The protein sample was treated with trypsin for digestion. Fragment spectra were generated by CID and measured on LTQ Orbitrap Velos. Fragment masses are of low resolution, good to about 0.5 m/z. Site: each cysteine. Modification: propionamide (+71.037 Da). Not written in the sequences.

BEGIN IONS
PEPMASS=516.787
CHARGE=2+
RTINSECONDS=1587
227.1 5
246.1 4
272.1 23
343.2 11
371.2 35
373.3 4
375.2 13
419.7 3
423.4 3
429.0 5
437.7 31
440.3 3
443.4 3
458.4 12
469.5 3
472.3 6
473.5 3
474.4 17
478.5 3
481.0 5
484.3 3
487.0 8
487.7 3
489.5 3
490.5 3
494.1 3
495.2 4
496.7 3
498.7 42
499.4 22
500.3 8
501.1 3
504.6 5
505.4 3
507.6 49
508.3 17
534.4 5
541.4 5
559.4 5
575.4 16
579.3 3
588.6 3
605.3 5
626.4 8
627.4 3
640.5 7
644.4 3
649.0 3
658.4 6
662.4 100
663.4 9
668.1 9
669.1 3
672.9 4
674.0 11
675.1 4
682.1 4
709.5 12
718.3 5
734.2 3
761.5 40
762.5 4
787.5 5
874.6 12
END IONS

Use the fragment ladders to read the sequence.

The precursor at m/z 516.787 with charge 2+ has a neutral mass of 1031.559 Da.

y ladder (C-terminus first), start = water + proton (19.018):
y2 246.1: +227.1 = perhaps A + R, or K/Q + V, or L/I + N (order unknown)
y3 375.2: +129.1 = E
y4 474.4: +99.2 = V
y5 575.4: +101.0 = T
y6 662.4: +87.0 = S
y7 761.5: +99.1 = V
y8 874.6: +113.1 = L/I
Gap between the last y ion and the whole peptide (MH+): 158.0 = perhaps A + S, or G + T (order unknown)

b ladder from the N-terminus, baseline proton = 1.007:
b 272.1: +271.1 = perhaps C(+71.04) + P, or D + R (order unknown)
b 371.2: +99.1 = V
b 458.4: +87.2 = S
b 559.4: +101.0 = T
b 658.4: +99.0 = V
b 787.5: +129.1 = E
Step from the final b ion to the whole peptide (MH+ - H2O): 227.1 = perhaps A + R, or K/Q + V, or L/I + N (order unknown)

Partial sequence: [gap 158.0]LVSTVE[gap 227.1]. Read L as L or I.

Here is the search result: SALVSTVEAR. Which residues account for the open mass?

SA weighs 158.069, for the gap of 158.0.
AR weighs 227.138, for the gap of 227.1.
The whole peptide comes to 1031.561 Da, against 1031.559 measured.

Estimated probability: 0.99
Interpreted peaks: 246.1 = y(2), 272.1 = b(3), 343.2 = a(4), 371.2 = b(4), 375.2 = y(3), 437.7 = y(8)^2+, 440.3 = b(5)-H2O, 458.4 = b(5), 474.4 = y(4), 507.6 = precursor-H2O^2+, 541.4 = b(6)-H2O, 559.4 = b(6), 575.4 = y(5), 640.5 = b(7)-H2O, 644.4 = y(6)-H2O, 658.4 = b(7), 662.4 = y(6), 663.4 = y(6) isotope, 761.5 = y(7), 762.5 = y(7) isotope, 787.5 = b(8), 874.6 = y(8)